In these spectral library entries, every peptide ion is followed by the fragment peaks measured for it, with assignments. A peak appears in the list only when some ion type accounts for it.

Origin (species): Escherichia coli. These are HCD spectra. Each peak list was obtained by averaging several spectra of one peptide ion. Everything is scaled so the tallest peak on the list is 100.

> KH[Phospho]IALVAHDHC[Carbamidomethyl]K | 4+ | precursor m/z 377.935
110.072 100 immonium H
129.102 58 y1-H2O
147.113 25 y1
307.143 36 y2
348.648 46 y5^2+
384.166 66 y6^2+
433.701 46 y7^2+
444.203 28 y3
530.248 28 b4
559.229 35 y4
767.326 28 y6
Confidence: 99%

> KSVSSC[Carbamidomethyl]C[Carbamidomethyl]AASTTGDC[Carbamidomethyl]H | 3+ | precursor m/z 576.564
133.043 56 immonium C(cam)
156.077 70 y1
316.108 75 y2
488.156 69 y4
589.205 79 y5
690.256 53 y6
777.280 100 y7
809.328 32 b7
848.326 30 y8
880.364 63 b8
Confidence: 99%

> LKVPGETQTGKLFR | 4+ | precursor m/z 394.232
120.082 54 immonium F
155.083 23 int PG
175.120 67 y1
242.188 41 b2
284.126 31 int PGE
322.190 54 y2
341.257 42 b3
361.224 29 y6^2+
411.894 41 y11^3+
416.248 27 y7-H2O^2+
416.743 51 y7-NH3^2+
435.275 56 y3
475.778 42 y8^2+
531.296 24 y9-H2O^2+
559.805 27 y10-H2O^2+
568.811 35 y10^2+
608.332 55 y11-H2O^2+
617.337 100 y11^2+
620.393 56 y5
721.441 81 y6
Confidence: 99%